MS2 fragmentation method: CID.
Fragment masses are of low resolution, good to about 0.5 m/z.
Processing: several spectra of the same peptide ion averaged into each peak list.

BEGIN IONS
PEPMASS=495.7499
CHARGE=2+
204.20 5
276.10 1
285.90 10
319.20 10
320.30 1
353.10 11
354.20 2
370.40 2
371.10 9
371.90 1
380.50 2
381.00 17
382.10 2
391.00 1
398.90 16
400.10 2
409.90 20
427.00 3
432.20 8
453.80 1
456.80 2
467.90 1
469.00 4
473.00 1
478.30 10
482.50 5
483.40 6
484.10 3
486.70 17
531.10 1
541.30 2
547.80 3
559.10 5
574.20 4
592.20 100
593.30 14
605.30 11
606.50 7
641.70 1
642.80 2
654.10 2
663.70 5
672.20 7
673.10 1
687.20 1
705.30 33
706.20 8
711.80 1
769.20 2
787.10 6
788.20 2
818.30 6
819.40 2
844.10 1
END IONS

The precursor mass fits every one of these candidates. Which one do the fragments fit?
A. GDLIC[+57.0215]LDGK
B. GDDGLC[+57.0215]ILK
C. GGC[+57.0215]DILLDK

Answer: A
b and y ions matched in the spectrum: 14 for A, 3 for B and 1 for C.

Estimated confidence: 99%
Peak labels:
204.20  y2
285.90  b3
319.20  y3
353.10  y6++
371.10  a4
381.00  b4-H2O
382.10  b4-H2O isotope
398.90  b4
409.90  y7++
432.20  y4
486.70  precursor-H2O++
559.10  b5
574.20  y5-H2O
592.20  y5
593.30  y5 isotope
654.10  b6-H2O
672.20  b6
673.10  b6 isotope
705.30  y6
706.20  y6 isotope
787.10  b7
788.20  b7 isotope
818.30  y7
819.40  y7 isotope